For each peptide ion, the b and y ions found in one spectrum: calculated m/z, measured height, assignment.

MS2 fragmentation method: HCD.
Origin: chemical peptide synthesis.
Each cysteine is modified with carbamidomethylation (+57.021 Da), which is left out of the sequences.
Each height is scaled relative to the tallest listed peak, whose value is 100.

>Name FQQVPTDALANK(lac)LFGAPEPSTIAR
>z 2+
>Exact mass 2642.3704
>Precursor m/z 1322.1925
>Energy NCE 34
* {175.119, 33} y1
* {276.134, 83} b2
* {404.193, 84} b3
* {503.261, 17} b4
* {644.373, 45} y6
* {870.468, 100} y8
* {941.505, 20} y9
* {998.527, 61} y10
* {1145.595, 48} y11
* {1258.679, 44} y12
* {1458.795, 18} y13
* {1572.838, 21} y14
* {1643.875, 30} y15
$$$$

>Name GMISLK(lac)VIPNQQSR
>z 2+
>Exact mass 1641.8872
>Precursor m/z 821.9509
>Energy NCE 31
* {175.119, 12} y1
* {189.069, 12} b2
* {302.153, 9} b3
* {389.185, 11} b4
* {390.210, 7} y3
* {502.269, 2} b5
* {563.320, 1} b10 2+
* {627.862, 1} y10 2+
* {632.311, 7} y5
* {691.379, 3} b12 2+
* {702.385, 4} b6
* {727.920, 1} y12 2+
* {729.364, 100} y6
* {801.454, 9} b7
* {842.448, 34} y7
* {941.516, 38} y8
* {1141.632, 25} y9
* {1254.716, 1} y10
* {1341.749, 8} y11
$$$$

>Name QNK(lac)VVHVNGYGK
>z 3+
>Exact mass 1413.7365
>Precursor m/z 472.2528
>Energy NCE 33
* {147.113, 36} y1
* {204.134, 50} y2
* {243.109, 7} b2
* {319.169, 1} y6 2+
* {367.198, 14} y3
* {387.698, 100} y7 2+
* {389.714, 2} b6 2+
* {424.219, 29} y4
* {437.233, 43} y8 2+
* {443.225, 6} b3
* {486.767, 18} y9 2+
* {538.262, 65} y5
* {542.293, 2} b4
* {586.825, 17} y10 2+
* {634.823, 3} b11 2+
* {637.330, 75} y6
* {641.362, 1} b5
* {643.846, 2} y11 2+
* {774.389, 42} y7
* {873.458, 21} y8
* {972.526, 7} y9
$$$$

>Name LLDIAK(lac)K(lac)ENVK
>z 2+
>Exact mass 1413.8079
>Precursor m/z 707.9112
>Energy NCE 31
* {147.113, 55} y1
* {227.175, 48} b2
* {246.181, 7} y2
* {342.202, 100} b3
* {360.224, 15} y3
* {445.253, 23} y6 2+
* {480.772, 3} y7 2+
* {489.267, 39} y4
* {526.324, 4} b5
* {537.314, 8} y8 2+
* {585.324, 16} b9 2+
* {594.827, 4} y9 2+
* {689.383, 62} y5
* {726.440, 5} b6
* {889.499, 55} y6
* {960.536, 86} y7
* {1055.598, 2} b8
* {1073.620, 26} y8
* {1188.647, 63} y9
* {1268.710, 1} b10
* {1301.731, 7} y10
$$$$

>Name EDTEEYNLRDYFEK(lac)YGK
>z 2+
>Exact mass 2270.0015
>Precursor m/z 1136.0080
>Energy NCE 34
* {147.113, 35} y1
* {204.134, 100} y2
* {367.198, 93} y3
* {567.314, 43} y4
* {696.356, 16} y5
* {767.273, 40} b6
* {963.449, 15} y14 2+
* {1013.973, 25} y15 2+
* {1121.515, 42} y8
* {1265.528, 27} b10
* {1428.591, 15} b11
* {1504.743, 36} y11
* {1704.702, 61} b13
$$$$